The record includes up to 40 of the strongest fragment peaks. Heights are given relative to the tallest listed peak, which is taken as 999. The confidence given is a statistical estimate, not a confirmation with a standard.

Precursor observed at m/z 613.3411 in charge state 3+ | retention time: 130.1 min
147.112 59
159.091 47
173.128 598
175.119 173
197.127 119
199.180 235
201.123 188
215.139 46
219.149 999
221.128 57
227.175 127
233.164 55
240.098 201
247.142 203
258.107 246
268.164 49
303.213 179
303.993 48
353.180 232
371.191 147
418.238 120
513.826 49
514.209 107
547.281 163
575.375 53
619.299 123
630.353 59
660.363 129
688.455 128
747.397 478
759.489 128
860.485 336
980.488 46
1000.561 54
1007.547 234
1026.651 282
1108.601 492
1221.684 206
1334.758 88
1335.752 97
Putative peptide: FVEQLITFLSLEDRK
Match confidence: near certain
Modifications: none | Chemical formula: C85H136N20O25 | Error: +1.6 ppm | Share of listed intensity explained: 80% | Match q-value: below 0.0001 | Residues whose order the peaks leave open: F1-V2, E3-Q4
Matched peaks:
147.112 59 y1+
159.091 47 unknown
173.128 598 internal LS-CO
175.119 173 unknown
197.127 119 internal IT-H2O
199.180 235 internal LI-CO
201.123 188 internal LS
215.139 46 internal IT
219.149 999 a2+
221.128 57 unknown
227.175 127 internal LI
233.164 55 unknown
240.098 201 internal EQ-H2O
247.142 203 b2+
258.107 246 internal EQ
268.164 49 unknown
303.213 179 y2+
303.993 48 unknown
353.180 232 internal EQL-H2O
371.191 147 internal EQL
418.238 120 y3+
513.826 49 unknown
514.209 107 unknown
547.281 163 y4+
575.375 53 unknown
619.299 123 unknown
630.353 59 unknown
660.363 129 y5+
688.455 128 unknown
747.397 478 y6+
759.489 128 unknown
860.485 336 y7+
980.488 46 unknown
1000.561 54 unknown
1007.547 234 y8+
1026.651 282 unknown
1108.601 492 y9+
1221.684 206 y10+
1334.758 88 y11+
1335.752 97 y11+ M+1

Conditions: This one is from Homo sapiens. Experimental condition: material: primary meningeal cells; extract: tryptic digest, total proteome. Digestion enzyme: trypsin. Instrument of acquisition: Q Exactive HF.